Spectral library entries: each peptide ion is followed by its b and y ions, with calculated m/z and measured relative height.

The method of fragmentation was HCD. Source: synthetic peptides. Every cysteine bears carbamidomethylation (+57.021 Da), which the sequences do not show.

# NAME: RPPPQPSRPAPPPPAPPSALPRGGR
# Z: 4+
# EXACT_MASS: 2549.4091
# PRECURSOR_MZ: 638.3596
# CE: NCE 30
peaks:
{175.119, 0.07} = y1
{394.556, 0.14} = b11 3+
{426.907, 0.06} = b12 3+
{458.759, 0.30} = b8 2+
{459.258, 0.20} = b13 3+
{489.612, 0.18} = y15 3+
{504.291, 0.55} = y10 2+
{515.288, 0.07} = b15 3+
{542.316, 0.10} = y5
{542.804, 0.32} = b10 2+
{588.336, 0.07} = y12 2+
{636.862, 0.14} = y13 2+
{685.389, 0.13} = y14 2+
{733.915, 0.22} = y15 2+
{772.428, 1.00} = b15 2+
{798.777, 0.58} = y24 3+
{817.960, 0.27} = y17 2+
{910.522, 0.07} = y9

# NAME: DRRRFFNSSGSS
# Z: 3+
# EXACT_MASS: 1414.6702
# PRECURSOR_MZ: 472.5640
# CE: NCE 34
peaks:
{106.050, 1.00} = y1
{193.082, 0.37} = y2
{214.622, 0.01} = b3 2+
{250.103, 0.01} = y3
{272.135, 0.02} = b2
{292.672, 0.01} = b4 2+
{439.741, 0.03} = b6 2+
{496.762, 0.07} = b7 2+
{540.278, 0.07} = b8 2+
{572.778, 0.05} = y10 2+
{583.794, 0.09} = b9 2+
{612.305, 0.71} = b10 2+
{655.821, 0.10} = b11 2+

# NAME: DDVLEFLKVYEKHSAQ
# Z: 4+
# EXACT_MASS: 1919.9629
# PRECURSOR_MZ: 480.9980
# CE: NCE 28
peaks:
{147.076, 0.27} = y1
{231.061, 0.39} = b2
{285.653, 0.03} = y5 2+
{305.146, 0.03} = y3
{330.130, 0.08} = b3
{442.204, 0.05} = y4
{450.579, 0.09} = y11 3+
{493.593, 0.16} = y12 3+
{493.929, 0.08} = b12 3+
{531.287, 0.78} = y13 3+
{545.288, 0.14} = y9 2+
{564.310, 0.33} = y14 3+
{601.830, 0.12} = y10 2+
{602.653, 0.05} = y15 3+
{675.364, 0.76} = y11 2+
{699.342, 0.05} = y6
{739.886, 1.00} = y12 2+
{740.390, 0.60} = b12 2+
{796.428, 0.40} = y13 2+
{862.405, 0.10} = y7
{961.474, 0.07} = y8

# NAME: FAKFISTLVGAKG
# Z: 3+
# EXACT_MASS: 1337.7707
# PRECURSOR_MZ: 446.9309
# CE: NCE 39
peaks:
{204.134, 0.90} = y2
{216.134, 0.02} = y5 2+
{219.113, 0.16} = b2
{275.171, 0.23} = y3
{332.193, 1.00} = y4
{347.208, 0.19} = b3
{423.258, 0.04} = y9 2+
{431.261, 0.61} = y5
{494.276, 0.35} = b4
{544.345, 0.10} = y6
{607.360, 0.13} = b5
{645.393, 0.03} = y7
{694.392, 0.04} = b6
{732.425, 0.04} = y8
{795.440, 0.07} = b7
{908.524, 0.03} = b8

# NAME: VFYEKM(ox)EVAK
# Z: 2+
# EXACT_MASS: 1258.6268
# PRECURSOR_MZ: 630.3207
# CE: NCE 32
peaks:
{147.113, 0.37} = y1
{218.150, 0.41} = y2
{247.144, 0.88} = b2
{317.218, 0.13} = y3
{361.199, 0.05} = y6 2+
{410.207, 0.11} = b3
{425.721, 0.07} = y7 2+
{446.261, 0.12} = y4
{472.215, 0.03} = b7 2+
{507.252, 0.97} = y8 2+
{539.250, 0.07} = b4
{580.786, 1.00} = y9 2+
{593.296, 0.21} = y5
{667.345, 0.03} = b5
{721.391, 0.43} = y6
{814.380, 0.04} = b6
{850.434, 0.49} = y7
{943.423, 0.15} = b7
{1013.497, 0.96} = y8
{1042.491, 0.08} = b8
{1113.529, 0.06} = b9
{1160.566, 0.13} = y9

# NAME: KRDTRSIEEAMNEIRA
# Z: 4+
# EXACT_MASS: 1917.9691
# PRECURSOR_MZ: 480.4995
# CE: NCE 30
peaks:
{244.645, 0.01} = y4 2+
{246.156, 0.08} = y2
{285.203, 0.01} = b2
{301.666, 0.03} = y5 2+
{329.517, 0.01} = b8 3+
{359.240, 0.22} = y3
{367.187, 0.03} = y6 2+
{372.532, 0.05} = b9 3+
{372.709, 0.01} = b6 2+
{396.211, 0.05} = b10 3+
{400.230, 0.04} = b3
{429.251, 0.02} = b7 2+
{477.905, 0.01} = b12 3+
{488.283, 0.17} = y4
{493.773, 0.10} = b8 2+
{520.919, 0.01} = b13 3+
{558.294, 0.46} = b9 2+
{593.812, 1.00} = b10 2+
{602.326, 0.42} = y5
{659.333, 0.23} = b11 2+
{716.354, 0.17} = b12 2+
{733.366, 0.04} = y6
{780.875, 0.01} = b13 2+

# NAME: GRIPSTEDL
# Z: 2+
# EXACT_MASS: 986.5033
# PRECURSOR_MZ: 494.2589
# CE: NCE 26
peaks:
{132.102, 0.37} = y1
{214.130, 0.06} = b2
{247.129, 0.56} = y2
{327.214, 0.19} = b3
{371.198, 0.09} = b7 2+
{376.171, 0.02} = y3
{424.267, 0.03} = b4
{428.712, 0.23} = b8 2+
{477.219, 0.02} = y4
{511.299, 0.16} = b5
{612.346, 0.28} = b6
{661.304, 0.11} = y6
{741.389, 0.94} = b7
{774.388, 0.03} = y7
{856.416, 1.00} = b8